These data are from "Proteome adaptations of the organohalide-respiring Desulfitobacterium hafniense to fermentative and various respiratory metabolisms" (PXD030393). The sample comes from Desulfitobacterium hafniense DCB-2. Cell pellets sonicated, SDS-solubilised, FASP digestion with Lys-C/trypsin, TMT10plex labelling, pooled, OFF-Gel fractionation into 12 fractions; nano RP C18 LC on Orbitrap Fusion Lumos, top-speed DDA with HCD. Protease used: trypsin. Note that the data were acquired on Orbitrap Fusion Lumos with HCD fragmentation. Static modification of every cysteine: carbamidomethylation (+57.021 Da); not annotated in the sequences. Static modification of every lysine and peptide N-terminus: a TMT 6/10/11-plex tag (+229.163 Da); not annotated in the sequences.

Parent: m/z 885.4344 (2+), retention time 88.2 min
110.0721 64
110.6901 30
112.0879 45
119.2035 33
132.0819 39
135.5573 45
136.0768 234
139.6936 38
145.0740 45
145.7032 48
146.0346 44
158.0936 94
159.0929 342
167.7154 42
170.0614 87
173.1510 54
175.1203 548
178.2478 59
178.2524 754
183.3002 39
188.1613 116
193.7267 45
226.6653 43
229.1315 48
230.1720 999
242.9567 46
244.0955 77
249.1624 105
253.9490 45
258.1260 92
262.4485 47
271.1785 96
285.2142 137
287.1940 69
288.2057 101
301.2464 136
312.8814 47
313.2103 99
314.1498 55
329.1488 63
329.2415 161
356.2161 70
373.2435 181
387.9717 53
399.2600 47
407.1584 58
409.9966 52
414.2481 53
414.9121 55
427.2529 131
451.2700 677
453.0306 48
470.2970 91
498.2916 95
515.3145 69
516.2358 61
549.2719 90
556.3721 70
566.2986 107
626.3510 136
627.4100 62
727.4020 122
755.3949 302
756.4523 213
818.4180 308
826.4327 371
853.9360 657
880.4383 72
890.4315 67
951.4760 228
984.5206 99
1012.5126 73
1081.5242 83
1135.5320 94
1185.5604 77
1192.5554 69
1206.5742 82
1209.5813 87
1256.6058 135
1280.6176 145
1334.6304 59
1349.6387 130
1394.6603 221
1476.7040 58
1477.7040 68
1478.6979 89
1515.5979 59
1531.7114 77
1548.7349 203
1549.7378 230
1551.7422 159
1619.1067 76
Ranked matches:
1) M(+15.99)NAQEAWQDYLR	almost certain, 99%
Modifications: oxidation on M1
Cleavages seen: 6 of 11
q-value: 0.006
Protein match: Oligoendopeptidase, M3 family (Dhaf_2943, B8FYP3)
Position in protein: 506-517
Residues the ladder does not order: M1-E5, W7-Q8
Assignments: 230.1720 -> intact tag | 451.2700 -> y3 | 175.1203 -> y1 | 826.4327 -> b6-CH4SO | 159.0929 -> immonium W | 755.3949 -> b5-CH4SO | 136.0768 -> immonium Y | 951.4760 -> y7 | 626.3510 -> b4-CH4SO | 427.2529 -> b2-CH4SO | 566.2986 -> y4 | 288.2057 -> y2 | 271.1785 -> y2-NH3 | 498.2916 -> b3-CH4SO | 158.0936 -> y1-NH3 | 549.2719 -> y4-NH3 | 1012.5126 -> b7-CH4SO | 880.4383 -> y6 | 890.4315 -> b6 | 329.1488 -> internal-AQE | 407.1584 -> internal-QDY | 314.1498 -> internal-NAQ | 112.0879 -> immonium R-NH3